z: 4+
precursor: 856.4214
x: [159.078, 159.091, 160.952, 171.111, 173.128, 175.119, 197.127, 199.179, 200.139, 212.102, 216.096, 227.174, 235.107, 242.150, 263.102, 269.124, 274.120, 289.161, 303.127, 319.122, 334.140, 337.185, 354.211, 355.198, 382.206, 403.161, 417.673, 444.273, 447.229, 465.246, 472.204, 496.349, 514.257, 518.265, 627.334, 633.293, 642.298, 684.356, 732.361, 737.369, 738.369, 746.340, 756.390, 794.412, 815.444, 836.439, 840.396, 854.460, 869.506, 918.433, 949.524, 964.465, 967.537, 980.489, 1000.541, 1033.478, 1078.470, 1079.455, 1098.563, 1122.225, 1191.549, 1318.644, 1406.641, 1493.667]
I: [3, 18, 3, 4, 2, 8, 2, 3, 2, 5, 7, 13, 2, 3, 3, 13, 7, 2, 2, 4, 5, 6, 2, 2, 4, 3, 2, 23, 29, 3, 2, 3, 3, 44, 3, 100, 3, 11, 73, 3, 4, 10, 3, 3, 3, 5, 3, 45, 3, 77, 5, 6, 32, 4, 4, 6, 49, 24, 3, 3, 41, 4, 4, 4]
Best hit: ILVQDDLGLPNGLTFDAFSSQLC(+57.02)WVDAGTNR - confident, 99%
PTMs: carbamidomethylation on C23
Molecular formula: C151H232N40O49S
Calculated mass: 3421.6613 Da
Precursor mass error: -1.4 ppm
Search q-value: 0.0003
Species: Homo sapiens
Order not fixed by the main ion series: V3-D6, L7-G8, P10-F18, S20-Q21, G28-T29
Peak assignments: {"633.293": "y6", "918.433": "y8", "732.361": "y7", "1078.470": "y9", "854.460": "b8", "518.265": "y5", "1191.549": "y10", "967.537": "b9", "447.229": "y4", "159.091": "immonium W", "227.174": "b2", "269.124": "int PNG", "684.356": "b6", "175.119": "y1", "216.096": "int SQ", "274.120": "int LC(+57.02)", "949.524": "b9-H2O", "334.140": "int FDA", "212.102": "int PN", "836.439": "b8-H2O", "1406.641": "y12", "1493.667": "y13", "382.206": "int GLPN", "171.111": "int LG", "242.150": "int QL", "263.102": "int FD", "199.179": "a2", "303.127": "int SSQ", "289.161": "y2", "235.107": "int FS", "472.204": "int QDDL"}

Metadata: Biological source: Homo sapiens. The sample: material: kidney glomeruli (laser-microdissected, FFPE biopsy); clinical group: membranous nephropathy. Proteins were proteolysed with trypsin. Acquired on Q Exactive.